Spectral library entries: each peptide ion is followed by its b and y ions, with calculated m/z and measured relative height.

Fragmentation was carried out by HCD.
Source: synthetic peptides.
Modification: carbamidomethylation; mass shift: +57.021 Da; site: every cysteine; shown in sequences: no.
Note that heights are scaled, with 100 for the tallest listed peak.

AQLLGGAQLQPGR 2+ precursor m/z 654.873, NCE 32
mz[175.119] = 15 [y1]
mz[200.103] = 100 [b2]
mz[232.140] = 2 [y2]
mz[313.187] = 53 [b3]
mz[329.193] = 54 [y3]
mz[349.701] = 1 [y6 2+]
mz[426.271] = 3 [b4]
mz[442.241] = 1 [y9 2+]
mz[457.252] = 9 [y4]
mz[483.293] = 2 [b5]
mz[498.783] = 1 [y10 2+]
mz[540.314] = 4 [b6]
mz[555.325] = 5 [y11 2+]
mz[570.336] = 11 [y5]
mz[611.351] = 1 [b7]
mz[698.394] = 8 [y6]
mz[739.410] = 1 [b8]
mz[769.432] = 8 [y7]
mz[826.453] = 17 [y8]
mz[852.494] = 1 [b9]
mz[883.474] = 83 [y9]
mz[996.559] = 36 [y10]
mz[1109.643] = 21 [y11]

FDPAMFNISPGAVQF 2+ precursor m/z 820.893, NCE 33
mz[166.086] = 31 [y1]
mz[263.103] = 17 [b2]
mz[294.145] = 73 [y2]
mz[360.155] = 23 [b3]
mz[431.193] = 39 [b4]
mz[562.233] = 52 [b5]
mz[618.325] = 100 [y6]
mz[705.357] = 37 [y7]
mz[709.301] = 33 [b6]
mz[823.344] = 36 [b7]
mz[936.428] = 38 [b8]
mz[1023.460] = 26 [b9]

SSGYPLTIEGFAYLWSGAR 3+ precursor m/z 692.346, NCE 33
mz[175.071] = 6 [b2]
mz[175.119] = 13 [y1]
mz[232.093] = 9 [b3]
mz[246.156] = 2 [y2]
mz[288.648] = 2 [y5 2+]
mz[303.178] = 17 [y3]
mz[345.190] = 1 [y6 2+]
mz[390.210] = 45 [y4]
mz[395.156] = 5 [b4]
mz[492.209] = 1 [b5]
mz[576.289] = 100 [y5]
mz[605.293] = 5 [b6]
mz[689.373] = 48 [y6]
mz[706.341] = 6 [b7]
mz[819.425] = 2 [b8]
mz[852.436] = 50 [y7]
mz[923.473] = 29 [y8]
mz[948.467] = 2 [b9]
mz[1005.489] = 6 [b10]
mz[1070.542] = 8 [y9]
mz[1127.563] = 27 [y10]
mz[1152.557] = 3 [b11]
mz[1223.594] = 6 [b12]
mz[1256.606] = 20 [y11]
mz[1369.690] = 6 [y12]
mz[1386.658] = 1 [b13]
mz[1470.738] = 6 [y13]
mz[1583.822] = 1 [y14]

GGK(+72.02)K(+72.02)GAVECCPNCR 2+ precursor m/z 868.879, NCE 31
mz[115.050] = 4 [b2]
mz[175.119] = 13 [y1]
mz[315.166] = 100 [b3]
mz[515.282] = 26 [b4]
mz[572.304] = 3 [b5]
mz[643.341] = 21 [b6]
mz[742.409] = 4 [b7]
mz[871.452] = 7 [b8]

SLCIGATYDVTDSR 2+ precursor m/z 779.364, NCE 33
mz[175.119] = 10 [y1]
mz[201.123] = 11 [b2]
mz[262.151] = 35 [y2]
mz[361.154] = 30 [b3]
mz[377.178] = 4 [y3]
mz[474.238] = 3 [b4]
mz[478.226] = 6 [y4]
mz[531.260] = 1 [b5]
mz[577.294] = 19 [y5]
mz[692.321] = 10 [y6]
mz[855.384] = 16 [y7]
mz[956.432] = 29 [y8]
mz[1027.469] = 19 [y9]
mz[1084.491] = 100 [y10]
mz[1197.575] = 29 [y11]
mz[1357.605] = 9 [y12]

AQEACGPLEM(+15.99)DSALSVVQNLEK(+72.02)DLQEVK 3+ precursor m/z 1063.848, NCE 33
mz[147.113] = 46 [y1]
mz[200.103] = 84 [b2]
mz[246.181] = 38 [y2]
mz[329.146] = 74 [b3]
mz[375.224] = 31 [y3]
mz[400.183] = 44 [b4]
mz[503.282] = 37 [y4]
mz[616.366] = 61 [y5]
mz[617.235] = 49 [b6]
mz[731.393] = 70 [y6]
mz[931.509] = 80 [y7]
mz[1060.552] = 100 [y8]
mz[1173.636] = 45 [y9]
mz[1287.679] = 83 [y10]
mz[1415.738] = 55 [y11]
mz[1514.806] = 57 [y12]
mz[1613.875] = 12 [y13]
mz[1700.906] = 18 [y14]

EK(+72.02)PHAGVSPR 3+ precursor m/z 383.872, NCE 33
mz[175.119] = 34 [y1]
mz[272.172] = 19 [y2]
mz[359.204] = 28 [y3]
mz[362.198] = 52 [y7 2+]
mz[410.725] = 15 [y8 2+]
mz[458.272] = 5 [y4]
mz[515.294] = 60 [y5]
mz[586.331] = 100 [y6]
mz[723.390] = 14 [y7]